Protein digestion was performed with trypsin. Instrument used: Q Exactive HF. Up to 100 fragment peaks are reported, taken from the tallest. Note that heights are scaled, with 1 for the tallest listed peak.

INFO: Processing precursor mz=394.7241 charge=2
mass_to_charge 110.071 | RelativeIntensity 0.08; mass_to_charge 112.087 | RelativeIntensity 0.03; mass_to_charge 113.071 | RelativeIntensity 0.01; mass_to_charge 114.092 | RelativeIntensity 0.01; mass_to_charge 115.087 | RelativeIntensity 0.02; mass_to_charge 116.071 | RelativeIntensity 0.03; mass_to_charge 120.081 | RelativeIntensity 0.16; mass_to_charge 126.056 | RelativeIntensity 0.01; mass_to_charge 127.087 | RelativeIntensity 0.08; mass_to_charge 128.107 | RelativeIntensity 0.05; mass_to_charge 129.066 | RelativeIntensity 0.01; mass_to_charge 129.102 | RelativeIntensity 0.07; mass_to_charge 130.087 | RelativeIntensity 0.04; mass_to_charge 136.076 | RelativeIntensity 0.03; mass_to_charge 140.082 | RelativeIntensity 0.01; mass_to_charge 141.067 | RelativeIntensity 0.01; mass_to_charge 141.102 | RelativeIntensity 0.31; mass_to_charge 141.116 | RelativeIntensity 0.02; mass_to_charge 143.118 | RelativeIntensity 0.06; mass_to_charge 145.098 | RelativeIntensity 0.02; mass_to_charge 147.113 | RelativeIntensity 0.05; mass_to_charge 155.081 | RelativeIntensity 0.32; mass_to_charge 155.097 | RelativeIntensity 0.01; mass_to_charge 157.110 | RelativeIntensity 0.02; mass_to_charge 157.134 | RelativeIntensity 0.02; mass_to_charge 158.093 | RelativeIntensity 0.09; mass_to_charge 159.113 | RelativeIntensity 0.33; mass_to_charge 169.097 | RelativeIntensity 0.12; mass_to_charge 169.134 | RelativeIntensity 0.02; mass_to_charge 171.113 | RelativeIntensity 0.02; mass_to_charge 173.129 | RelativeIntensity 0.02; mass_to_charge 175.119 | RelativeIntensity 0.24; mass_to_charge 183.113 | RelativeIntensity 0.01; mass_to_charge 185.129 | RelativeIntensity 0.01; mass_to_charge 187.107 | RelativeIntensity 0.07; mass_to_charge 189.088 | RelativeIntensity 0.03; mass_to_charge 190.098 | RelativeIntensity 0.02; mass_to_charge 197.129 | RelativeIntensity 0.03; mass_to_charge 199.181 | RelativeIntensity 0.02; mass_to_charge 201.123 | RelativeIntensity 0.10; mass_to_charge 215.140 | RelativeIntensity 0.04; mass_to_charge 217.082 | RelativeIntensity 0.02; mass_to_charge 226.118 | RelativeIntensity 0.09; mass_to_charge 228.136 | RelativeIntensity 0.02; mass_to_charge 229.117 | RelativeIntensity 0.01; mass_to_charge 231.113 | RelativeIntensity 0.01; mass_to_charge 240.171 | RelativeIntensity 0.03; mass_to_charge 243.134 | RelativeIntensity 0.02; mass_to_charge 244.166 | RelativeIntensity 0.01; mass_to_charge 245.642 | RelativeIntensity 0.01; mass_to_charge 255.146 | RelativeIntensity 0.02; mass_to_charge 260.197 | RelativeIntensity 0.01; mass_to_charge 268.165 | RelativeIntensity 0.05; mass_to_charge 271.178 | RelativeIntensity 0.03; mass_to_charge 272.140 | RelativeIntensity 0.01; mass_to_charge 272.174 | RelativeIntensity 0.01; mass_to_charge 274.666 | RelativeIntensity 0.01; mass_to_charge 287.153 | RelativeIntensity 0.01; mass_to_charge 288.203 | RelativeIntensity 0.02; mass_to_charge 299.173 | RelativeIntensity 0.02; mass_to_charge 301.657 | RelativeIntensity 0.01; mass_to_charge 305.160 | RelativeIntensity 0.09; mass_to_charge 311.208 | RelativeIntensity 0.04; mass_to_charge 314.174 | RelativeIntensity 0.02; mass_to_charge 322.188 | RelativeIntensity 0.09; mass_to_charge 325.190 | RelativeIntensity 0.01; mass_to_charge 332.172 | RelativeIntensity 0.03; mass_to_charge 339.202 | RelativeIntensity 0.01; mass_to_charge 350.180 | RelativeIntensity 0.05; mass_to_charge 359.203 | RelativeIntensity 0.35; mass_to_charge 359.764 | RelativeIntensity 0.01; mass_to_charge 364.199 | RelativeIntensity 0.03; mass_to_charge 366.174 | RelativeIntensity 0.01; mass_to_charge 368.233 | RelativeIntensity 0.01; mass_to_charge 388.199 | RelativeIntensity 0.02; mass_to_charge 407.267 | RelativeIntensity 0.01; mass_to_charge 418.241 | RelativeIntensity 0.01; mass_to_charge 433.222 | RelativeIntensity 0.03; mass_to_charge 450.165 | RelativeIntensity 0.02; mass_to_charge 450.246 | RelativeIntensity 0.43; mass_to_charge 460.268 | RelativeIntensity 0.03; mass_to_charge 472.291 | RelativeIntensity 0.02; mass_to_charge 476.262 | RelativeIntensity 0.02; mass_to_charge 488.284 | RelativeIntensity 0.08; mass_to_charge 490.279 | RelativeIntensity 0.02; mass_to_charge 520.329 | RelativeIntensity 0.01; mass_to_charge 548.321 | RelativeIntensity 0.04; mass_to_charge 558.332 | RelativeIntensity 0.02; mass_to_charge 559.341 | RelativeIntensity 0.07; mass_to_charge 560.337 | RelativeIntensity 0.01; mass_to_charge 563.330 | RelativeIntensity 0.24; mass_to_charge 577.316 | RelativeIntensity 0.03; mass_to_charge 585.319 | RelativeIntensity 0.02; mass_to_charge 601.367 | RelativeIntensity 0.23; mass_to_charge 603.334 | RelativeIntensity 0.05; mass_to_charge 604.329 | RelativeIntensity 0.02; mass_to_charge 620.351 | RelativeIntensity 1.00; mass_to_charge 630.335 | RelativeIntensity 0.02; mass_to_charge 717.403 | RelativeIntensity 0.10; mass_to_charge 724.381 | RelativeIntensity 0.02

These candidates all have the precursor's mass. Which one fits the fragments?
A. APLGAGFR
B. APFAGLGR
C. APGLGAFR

The answer is APGLGAFR, option C. Number of matched b and y ions: 8 for A, 5 for B and 10 for C.

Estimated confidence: confident, 99%
Identified fragments:
* 175.12 = y1 +R
* 322.19 = y2 +F
* 450.25 = y4 +GA
* 563.33 = y5 +L
* 620.35 = y6 +G
* 717.40 = y7 +P
* 359.20 = y7++
* 169.10 = b2 +AP
* 226.12 = b3 +G
* 339.20 = b4 +L
* 157.11 = y1-H2O
* 158.09 = y1-NH3
* 305.16 = y2-NH3
* 433.22 = y4-NH3
* 141.10 = a2
* 311.21 = a4
* 127.09 = int PG-CO
* 129.07 = int GA
* 143.12 = int GL-CO
* 155.08 = int PG
* 171.11 = int GL
* 228.14 = int GLG
* 268.17 = int PGL
* 299.17 = int GLGA
* 112.09 = immonium R-NH3
* 120.08 = immonium F